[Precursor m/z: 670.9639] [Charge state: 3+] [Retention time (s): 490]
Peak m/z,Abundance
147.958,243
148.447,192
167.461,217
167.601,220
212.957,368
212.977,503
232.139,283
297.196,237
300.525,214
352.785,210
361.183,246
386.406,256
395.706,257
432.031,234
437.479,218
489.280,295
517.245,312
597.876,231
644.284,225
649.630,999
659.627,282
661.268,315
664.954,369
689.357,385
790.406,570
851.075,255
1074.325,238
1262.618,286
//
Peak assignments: 649.630 is prec-CH4SO+++, 790.406 is y7, 689.357 is y6, 664.954 is prec-H2O+++, 661.268 is b5, 517.245 is y9++, 489.280 is y4, 232.139 is y2, 395.706 is y7++, 361.183 is y3
Top candidate: RM(ox)QNDTTDNETAEKEGR
Confidence: 90%
Mods: oxidation on M2
Calculated mass: 2009.8709 Da
Explained intensity: 47%
Bond coverage: 7 of 16
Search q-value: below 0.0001
Stretches of unproven order: R1-D5, T6-D8, N9-E10, A12-E13, G16-R17

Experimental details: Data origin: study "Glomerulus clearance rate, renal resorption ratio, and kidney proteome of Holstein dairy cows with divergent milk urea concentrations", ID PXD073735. The sample is from Bos taurus. Sample details: strain: German Holstein; material: kidney cortex and medulla; medium: total mixed ration, 15% crude protein. Proteolytic enzyme: trypsin. The peptides were measured on Q Exactive HF.